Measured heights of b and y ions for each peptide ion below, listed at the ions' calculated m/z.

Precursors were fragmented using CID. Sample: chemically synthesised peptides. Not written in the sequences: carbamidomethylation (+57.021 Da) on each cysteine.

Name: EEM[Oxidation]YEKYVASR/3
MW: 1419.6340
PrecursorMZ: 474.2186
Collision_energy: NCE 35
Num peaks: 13
167.098 1 y3²⁺
175.119 1 y1
216.632 7 y4²⁺
262.151 10 y2
298.164 5 y5²⁺
333.188 100 y3
362.211 14 y6²⁺
426.732 7 y7²⁺
432.257 27 y4
508.264 18 y8²⁺
544.734 3 b8²⁺
581.782 6 y9²⁺
595.320 6 y5

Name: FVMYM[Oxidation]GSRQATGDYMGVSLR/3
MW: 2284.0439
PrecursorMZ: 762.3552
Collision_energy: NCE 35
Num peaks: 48
237.655 2 y4²⁺
247.144 13 b2
288.203 4 y2
375.235 40 y3
378.185 9 b3
413.218 6 y7²⁺
470.731 7 y8²⁺
474.303 23 y4
494.723 11 b8²⁺
499.242 4 y9²⁺
531.325 82 y5
541.248 8 b4
549.766 44 y10²⁺
558.752 18 b9²⁺
585.285 18 y11²⁺
594.270 43 b10²⁺
644.794 28 b11²⁺
649.314 22 y12²⁺
662.365 56 y6
673.305 23 b12²⁺
688.283 25 b5
727.364 36 y13²⁺
730.818 74 b13²⁺
745.305 83 b6
770.880 5 y14²⁺
799.391 30 y15²⁺
812.350 48 b14²⁺
825.429 32 y7
832.337 14 b7
872.909 42 y16²⁺
877.870 60 b15²⁺
906.381 12 b16²⁺
940.456 19 y8
954.441 54 y17²⁺
955.915 44 b17²⁺
988.438 31 b8
997.477 58 y9
999.431 33 b18²⁺
1019.961 100 y18²⁺
1055.973 7 b19²⁺
1069.495 9 y19²⁺
1098.525 33 y10
1116.496 3 b9
1169.562 4 y11
1187.534 6 b10
1288.581 3 b11
1297.620 1 y12
1460.630 2 b13

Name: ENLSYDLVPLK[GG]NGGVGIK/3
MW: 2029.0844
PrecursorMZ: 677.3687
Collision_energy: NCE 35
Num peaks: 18
244.093 1 b2
357.177 2 b3
444.209 6 b4
500.301 2 y9²⁺
530.330 3 y6
548.827 100 y10²⁺
598.362 16 y11²⁺
644.373 5 y7
654.904 4 y12²⁺
712.417 19 y13²⁺
779.399 2 b13²⁺
793.949 21 y14²⁺
837.465 26 y15²⁺
886.510 2 y8
894.007 10 y16²⁺
934.452 3 b8
951.028 1 y17²⁺
1096.647 5 y10

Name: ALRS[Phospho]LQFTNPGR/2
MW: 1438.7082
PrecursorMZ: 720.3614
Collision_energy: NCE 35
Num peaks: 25
329.193 62 y3
341.230 16 b3
375.189 2 b6²⁺
410.209 24 y7²⁺
443.236 31 y4
448.723 2 b7²⁺
466.751 2 y8²⁺
508.228 18 b4
544.284 36 y5
550.250 3 y9²⁺
556.268 6 b9²⁺
604.795 17 b10²⁺
621.312 9 b5
628.301 29 y10²⁺
633.306 13 b11²⁺
684.843 29 y11²⁺
691.352 100 y6
749.371 36 b6
819.411 24 y7
896.439 23 b7
932.495 28 y8
997.487 9 b8
1099.493 12 y9
1111.530 62 b9
1265.604 11 b11

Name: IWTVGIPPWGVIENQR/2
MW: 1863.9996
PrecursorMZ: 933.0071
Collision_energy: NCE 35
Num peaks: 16
546.263 2 y4
557.308 2 b5
598.315 8 y10²⁺
659.347 2 y5
670.392 15 b6
732.902 2 y13²⁺
783.425 4 y14²⁺
815.437 3 y7
1050.577 2 b9
1098.569 2 y9
1195.622 100 y10
1206.667 1 b11
1308.706 2 y11
1319.751 1 b12
1365.727 6 y12
1565.844 2 y14

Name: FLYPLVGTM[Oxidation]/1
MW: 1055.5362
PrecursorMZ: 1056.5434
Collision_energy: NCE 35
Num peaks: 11
423.191 10 y4
424.223 3 b3
521.276 1 b4
536.275 2 y5
633.328 100 y6
634.360 8 b5
733.428 67 b6
790.450 13 b7
796.391 32 y7
891.497 16 b8
909.475 2 y8

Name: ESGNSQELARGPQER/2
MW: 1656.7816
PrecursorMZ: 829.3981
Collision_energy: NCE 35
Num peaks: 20
304.162 1 y2
463.762 12 y8²⁺
528.283 3 y9²⁺
529.273 9 y4
586.294 42 y5
592.313 5 y10²⁺
613.792 2 b12²⁺
635.829 7 y11²⁺
692.850 2 y12²⁺
721.361 12 y13²⁺
732.279 3 b7
742.395 3 y6
764.877 100 y14²⁺
813.433 5 y7
926.517 10 y8
1055.559 4 y9
1072.502 17 b10
1129.523 6 b11
1354.635 4 b13
1483.677 23 b14

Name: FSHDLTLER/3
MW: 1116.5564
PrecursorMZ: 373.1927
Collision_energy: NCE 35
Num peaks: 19
175.119 13 y1
209.126 19 y3²⁺
235.108 4 b2
244.100 15 b4²⁺
259.650 20 y4²⁺
300.642 16 b5²⁺
304.162 56 y2
316.192 7 y5²⁺
351.166 38 b6²⁺
407.708 6 b7²⁺
417.246 100 y3
442.235 5 y7²⁺
472.230 4 b8²⁺
485.751 47 y8²⁺
487.194 19 b4
518.293 41 y4
600.278 13 b5
631.377 5 y5
701.325 11 b6

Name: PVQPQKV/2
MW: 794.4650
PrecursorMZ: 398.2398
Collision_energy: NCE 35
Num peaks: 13
118.086 2 y1
197.128 47 b2
246.181 15 y2
325.187 86 b3
339.700 10 b6²⁺
349.713 7 y6²⁺
374.240 3 y3
422.240 1 b4
471.293 100 y4
550.298 30 b5
599.351 55 y5
678.393 13 b6
698.420 9 y6

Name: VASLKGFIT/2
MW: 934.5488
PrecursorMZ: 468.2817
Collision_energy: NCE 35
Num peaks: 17
171.113 27 b2
233.150 7 y2
258.145 4 b3
352.211 1 b7²⁺
371.229 6 b4
380.218 3 y3
383.229 7 y7²⁺
408.753 27 b8²⁺
418.747 3 y8²⁺
437.239 11 y4
499.324 9 b5
565.334 12 y5
678.419 5 y6
703.414 11 b7
765.451 96 y7
816.498 100 b8
836.488 8 y8

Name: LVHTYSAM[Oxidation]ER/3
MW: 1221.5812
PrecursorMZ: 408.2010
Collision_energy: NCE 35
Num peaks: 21
175.119 7 y1
213.160 5 b2
226.102 11 y3²⁺
261.621 20 y4²⁺
304.162 28 y2
305.137 20 y5²⁺
307.668 7 b5²⁺
350.219 6 b3
351.184 15 b6²⁺
386.668 77 y6²⁺
437.192 5 y7²⁺
451.266 100 b4
460.221 9 b8²⁺
505.722 15 y8²⁺
522.234 29 y4
524.742 4 b9²⁺
555.256 10 y9²⁺
609.266 18 y5
614.330 8 b5
701.362 9 b6
772.399 6 b7